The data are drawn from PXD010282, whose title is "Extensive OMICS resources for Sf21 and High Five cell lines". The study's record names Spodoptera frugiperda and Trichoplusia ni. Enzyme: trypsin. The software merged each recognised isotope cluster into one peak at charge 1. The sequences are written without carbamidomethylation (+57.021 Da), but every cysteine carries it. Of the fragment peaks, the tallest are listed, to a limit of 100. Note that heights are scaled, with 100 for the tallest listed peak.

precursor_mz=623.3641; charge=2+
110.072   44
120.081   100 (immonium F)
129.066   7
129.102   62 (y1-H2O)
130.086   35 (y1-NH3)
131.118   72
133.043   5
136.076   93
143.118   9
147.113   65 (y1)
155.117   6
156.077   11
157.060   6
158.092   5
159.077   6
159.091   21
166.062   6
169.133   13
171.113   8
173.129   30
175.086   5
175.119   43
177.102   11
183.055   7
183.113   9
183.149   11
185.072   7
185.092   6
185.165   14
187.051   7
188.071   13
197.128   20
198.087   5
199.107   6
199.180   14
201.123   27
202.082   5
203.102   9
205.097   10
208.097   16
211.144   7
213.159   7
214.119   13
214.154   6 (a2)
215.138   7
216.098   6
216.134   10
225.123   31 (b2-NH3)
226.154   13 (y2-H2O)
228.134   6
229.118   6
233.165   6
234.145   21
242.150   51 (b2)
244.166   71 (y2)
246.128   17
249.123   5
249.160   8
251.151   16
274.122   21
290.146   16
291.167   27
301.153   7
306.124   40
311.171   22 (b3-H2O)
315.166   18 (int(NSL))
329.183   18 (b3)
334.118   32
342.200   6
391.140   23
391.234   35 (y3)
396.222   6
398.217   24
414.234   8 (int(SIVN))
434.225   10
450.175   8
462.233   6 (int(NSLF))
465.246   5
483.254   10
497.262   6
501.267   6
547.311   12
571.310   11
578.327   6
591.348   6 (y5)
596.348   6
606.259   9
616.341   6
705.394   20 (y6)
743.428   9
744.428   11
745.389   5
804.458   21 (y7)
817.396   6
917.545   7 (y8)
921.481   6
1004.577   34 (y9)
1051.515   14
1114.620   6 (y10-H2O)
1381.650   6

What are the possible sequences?
LQSIVNSLFPK
Certainty: 0.99
Alternatives: none

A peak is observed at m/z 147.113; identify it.
The peak at m/z 147.113 belongs to y1, i.e. the last residue (K), charge 1+.

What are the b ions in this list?
b2 and b3.

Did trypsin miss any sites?
Missed sites: 0.

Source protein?
Protein furry isoform X1 (LOC118261721, A0A9R0EGU3, Spodoptera frugiperda), residues 522 to 532 (not unique: other genes encoding it, 2).